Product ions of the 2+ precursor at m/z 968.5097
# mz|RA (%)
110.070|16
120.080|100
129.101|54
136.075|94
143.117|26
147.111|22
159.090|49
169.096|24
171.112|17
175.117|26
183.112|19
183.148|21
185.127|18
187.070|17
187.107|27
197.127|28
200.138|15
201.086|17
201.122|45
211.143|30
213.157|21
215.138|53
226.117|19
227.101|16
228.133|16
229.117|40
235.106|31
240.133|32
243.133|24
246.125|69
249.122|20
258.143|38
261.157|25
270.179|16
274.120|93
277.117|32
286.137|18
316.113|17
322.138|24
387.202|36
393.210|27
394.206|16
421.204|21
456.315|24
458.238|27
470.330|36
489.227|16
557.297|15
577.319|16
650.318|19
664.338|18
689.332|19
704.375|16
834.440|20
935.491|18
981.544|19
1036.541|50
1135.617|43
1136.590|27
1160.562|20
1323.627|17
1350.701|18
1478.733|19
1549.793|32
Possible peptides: {"C(cam)LIAEDVVTTGISSLETK": "tentative, 45%", "C(cam)IIAEDVVTTGISSLETK": "tentative, 45%"}
Peak identities, assuming the first:
  274.120 b2
  246.125 a2
  129.101 y1-H2O
  1036.541 y10
  1135.617 y11
  258.143 internal GIS
  387.202 b3
  1549.793 y15
  240.133 internal GIS-H2O
  458.238 b4
  147.111 y1
  834.440 y8
  1478.733 y14
  935.491 y9
  664.338 y6
  316.113 internal AED
  577.319 y5

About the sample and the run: Conditions of this sample: organism: human gut metagenome; material: feces (ex vivo cultured gut microbiota). Proteolytic enzyme: trypsin. The peptide ions were fragmented by HCD; the mass spectrometer was Orbitrap Exploris 480.